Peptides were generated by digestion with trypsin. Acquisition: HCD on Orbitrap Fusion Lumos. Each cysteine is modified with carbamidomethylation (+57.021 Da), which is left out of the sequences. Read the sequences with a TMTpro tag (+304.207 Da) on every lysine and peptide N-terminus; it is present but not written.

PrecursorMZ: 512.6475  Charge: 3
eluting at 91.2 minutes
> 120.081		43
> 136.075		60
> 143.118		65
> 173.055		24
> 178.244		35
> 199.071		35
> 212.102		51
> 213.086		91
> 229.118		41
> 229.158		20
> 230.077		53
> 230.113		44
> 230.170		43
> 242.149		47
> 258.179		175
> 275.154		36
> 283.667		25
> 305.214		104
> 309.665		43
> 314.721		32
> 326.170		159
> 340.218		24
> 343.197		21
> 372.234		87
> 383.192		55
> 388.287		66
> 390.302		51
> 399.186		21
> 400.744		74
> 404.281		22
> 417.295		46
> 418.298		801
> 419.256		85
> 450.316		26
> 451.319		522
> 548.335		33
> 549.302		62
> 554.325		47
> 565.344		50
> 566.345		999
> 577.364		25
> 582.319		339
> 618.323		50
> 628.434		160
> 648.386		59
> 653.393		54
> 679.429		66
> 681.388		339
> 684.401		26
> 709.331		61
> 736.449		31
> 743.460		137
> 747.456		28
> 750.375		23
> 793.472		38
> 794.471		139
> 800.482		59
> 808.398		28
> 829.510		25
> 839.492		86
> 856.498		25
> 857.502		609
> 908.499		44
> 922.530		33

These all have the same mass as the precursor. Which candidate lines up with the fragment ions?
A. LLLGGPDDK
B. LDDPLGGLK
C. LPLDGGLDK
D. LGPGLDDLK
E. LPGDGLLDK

C

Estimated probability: 99%
Fragment assignments: 173.055 -> internal-DG, 229.118 -> internal-LD, 230.077 -> internal-DGG, 305.214 -> cleaved tag, 326.170 -> internal-PLD, 340.218 -> y3++, 383.192 -> internal-PLDG, 390.302 -> a1, 418.298 -> b1, 451.319 -> y1, 548.335 -> y2-H2O, 566.345 -> y2, 628.434 -> b3, 679.429 -> y3, 736.449 -> y4, 743.460 -> b4, 793.472 -> y5, 800.482 -> b5, 829.510 -> a6, 839.492 -> b6-H2O, 857.502 -> b6, 908.499 -> y6